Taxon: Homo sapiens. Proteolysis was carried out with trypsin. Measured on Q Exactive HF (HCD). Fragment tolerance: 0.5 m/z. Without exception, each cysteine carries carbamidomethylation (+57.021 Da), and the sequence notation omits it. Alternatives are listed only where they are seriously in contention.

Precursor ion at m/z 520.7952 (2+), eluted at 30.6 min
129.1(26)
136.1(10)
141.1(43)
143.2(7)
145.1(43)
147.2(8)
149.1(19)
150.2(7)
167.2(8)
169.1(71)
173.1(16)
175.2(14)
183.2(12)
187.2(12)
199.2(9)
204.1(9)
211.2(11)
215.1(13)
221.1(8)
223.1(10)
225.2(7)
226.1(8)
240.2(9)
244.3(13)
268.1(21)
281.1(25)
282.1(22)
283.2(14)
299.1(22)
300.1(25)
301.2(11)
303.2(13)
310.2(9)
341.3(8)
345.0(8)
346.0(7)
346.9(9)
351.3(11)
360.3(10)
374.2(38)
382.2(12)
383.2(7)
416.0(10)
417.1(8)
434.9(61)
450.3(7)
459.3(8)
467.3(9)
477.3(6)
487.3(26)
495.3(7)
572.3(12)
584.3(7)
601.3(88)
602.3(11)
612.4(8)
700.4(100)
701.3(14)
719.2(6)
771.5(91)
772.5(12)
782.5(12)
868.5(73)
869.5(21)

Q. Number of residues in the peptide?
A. It contains 11 residues.

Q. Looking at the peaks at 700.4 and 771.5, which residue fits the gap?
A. That is a gap of 71.1, so it matches alanine (A) (residue mass 71.0).

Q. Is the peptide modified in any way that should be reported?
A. No modifications to list.

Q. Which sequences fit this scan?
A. TAPAVNLAGAR [firm]

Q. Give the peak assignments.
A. y7 700.4; y8 771.5; y6 601.3; y9 868.5; y9(2+) 434.9; a2 145.1; y4 374.2; y5 487.3; y9 M+1 869.5; b2 173.1; y7 M+1 701.3; y1 175.2; y3 303.2; y5(2+) 244.3; y8 M+1 772.5; y6 M+1 602.3; b4 341.3; y6-17 584.3

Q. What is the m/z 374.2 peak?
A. The ion at m/z 374.2 is y4, corresponding to the last 4 residues (AGAR), charge 1+.

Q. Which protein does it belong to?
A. Serine/arginine repetitive matrix protein 2 (SRRM2, Q9UQ35), residues 2291 to 2301.

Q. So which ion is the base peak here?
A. The signal at m/z 700.4 corresponds to y7, namely the last 7 residues (VNLAGAR), charge 1+.

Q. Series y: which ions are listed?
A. y1, y3, y4, y5, y6, y7, y8 and y9.